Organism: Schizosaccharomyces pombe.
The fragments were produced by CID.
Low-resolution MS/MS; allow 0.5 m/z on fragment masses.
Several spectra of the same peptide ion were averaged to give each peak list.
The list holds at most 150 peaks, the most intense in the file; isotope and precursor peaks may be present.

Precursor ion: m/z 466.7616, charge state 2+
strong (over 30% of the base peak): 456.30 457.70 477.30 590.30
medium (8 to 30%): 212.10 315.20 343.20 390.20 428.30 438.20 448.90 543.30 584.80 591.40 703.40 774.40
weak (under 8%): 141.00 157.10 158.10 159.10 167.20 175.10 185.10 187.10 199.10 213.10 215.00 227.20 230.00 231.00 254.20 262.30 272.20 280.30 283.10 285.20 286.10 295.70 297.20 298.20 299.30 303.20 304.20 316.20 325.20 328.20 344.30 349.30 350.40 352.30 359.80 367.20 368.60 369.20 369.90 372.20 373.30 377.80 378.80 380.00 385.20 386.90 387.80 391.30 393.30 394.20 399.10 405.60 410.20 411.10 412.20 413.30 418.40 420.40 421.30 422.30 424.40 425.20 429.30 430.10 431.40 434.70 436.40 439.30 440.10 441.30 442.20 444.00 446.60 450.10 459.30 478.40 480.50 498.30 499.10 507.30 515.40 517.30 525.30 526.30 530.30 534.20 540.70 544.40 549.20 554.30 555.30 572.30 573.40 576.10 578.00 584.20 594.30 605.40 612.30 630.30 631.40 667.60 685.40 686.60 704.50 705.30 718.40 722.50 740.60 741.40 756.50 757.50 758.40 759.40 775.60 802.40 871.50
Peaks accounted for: 175.10 [y1 +R]; 303.20 [y2 +Q]; 390.20 [y3 +S]; 477.30 [y4 +S]; 590.30 [y5 +L]; 703.40 [y6 +I]; 774.40 [y7 +A]; 387.80 [y7²⁺]; 343.20 [b4]; 456.30 [b5 +L]; 543.30 [b6 +S]; 630.30 [b7 +S]; 758.40 [b8 +Q]; 459.30 [y4-H2O]; 572.30 [y5-H2O]; 212.10 [b3-H2O]; 325.20 [b4-H2O]; 438.20 [b5-H2O]; 525.30 [b6-H2O]; 612.30 [b7-H2O]; 315.20 [a4]; 428.30 [a5]; 457.70 [prec-H2O²⁺]; 391.30 [y3 13C]; 439.30 [b5-H2O 13C]; 478.40 [y4 13C]; 526.30 [b6-H2O 13C]; 544.40 [b6 13C]; 591.40 [y5 13C]; 631.40 [b7 13C]; 704.50 [y6 13C]; 759.40 [b8 13C]; 775.60 [y7 13C]
Putative IDs: {"ASAILSSQR": "confident"}
Chemical formula: C38H69N13O14 | Theoretical neutral mass: 931.5087 Da | Protein match: Large ribosomal subunit protein eL28 (rpl44, O14069) | Position in protein: 120-128